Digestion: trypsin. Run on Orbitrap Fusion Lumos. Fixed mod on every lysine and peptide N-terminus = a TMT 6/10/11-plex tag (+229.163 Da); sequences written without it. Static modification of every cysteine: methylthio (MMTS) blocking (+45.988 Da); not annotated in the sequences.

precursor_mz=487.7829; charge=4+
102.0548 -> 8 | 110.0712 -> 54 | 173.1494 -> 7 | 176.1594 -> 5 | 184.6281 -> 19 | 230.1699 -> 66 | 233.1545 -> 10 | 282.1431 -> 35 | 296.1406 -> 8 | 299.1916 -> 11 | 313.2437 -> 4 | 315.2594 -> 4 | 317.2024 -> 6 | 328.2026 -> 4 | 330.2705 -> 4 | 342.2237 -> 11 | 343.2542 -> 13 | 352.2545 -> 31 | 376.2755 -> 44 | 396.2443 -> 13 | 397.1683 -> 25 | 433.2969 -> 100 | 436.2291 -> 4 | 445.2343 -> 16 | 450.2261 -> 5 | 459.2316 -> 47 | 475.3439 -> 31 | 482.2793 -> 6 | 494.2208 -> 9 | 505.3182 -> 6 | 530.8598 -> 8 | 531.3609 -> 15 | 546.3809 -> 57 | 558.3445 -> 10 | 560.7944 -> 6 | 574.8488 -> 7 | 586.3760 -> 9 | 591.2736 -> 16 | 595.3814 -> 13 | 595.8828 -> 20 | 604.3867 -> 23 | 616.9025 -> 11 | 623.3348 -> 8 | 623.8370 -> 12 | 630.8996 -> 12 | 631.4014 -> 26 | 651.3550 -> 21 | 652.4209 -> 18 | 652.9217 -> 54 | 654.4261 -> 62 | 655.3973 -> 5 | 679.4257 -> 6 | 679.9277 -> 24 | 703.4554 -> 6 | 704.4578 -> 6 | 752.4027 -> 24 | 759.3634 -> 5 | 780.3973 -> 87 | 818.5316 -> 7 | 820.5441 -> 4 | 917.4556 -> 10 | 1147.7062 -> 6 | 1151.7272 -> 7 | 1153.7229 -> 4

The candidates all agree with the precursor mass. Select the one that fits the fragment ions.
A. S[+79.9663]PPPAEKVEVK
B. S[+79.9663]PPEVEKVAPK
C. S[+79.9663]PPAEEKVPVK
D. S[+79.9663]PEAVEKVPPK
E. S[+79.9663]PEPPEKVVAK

Option A: S[+79.9663]PPPAEKVEVK. Matched fragment ions of the b and y series: 13 for A, 5 for B, 6 for C, 3 for D and 4 for E.

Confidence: secure, 99%
Peak assignments: 376.2755: y1, 475.3439: y2, 604.3867: y3, 703.4554: y4, 530.8598: y5²⁺, 595.3814: y6²⁺, 630.8996: y7²⁺, 679.4257: y8²⁺, 397.1683: b1, 494.2208: b2, 591.2736: b3, 759.3634: b5, 623.3348: b7²⁺, 586.3760: y3-H2O, 396.2443: b2-H3PO4, 102.0548: imm(E), 230.1699: whole tag, 623.8370: b7²⁺+i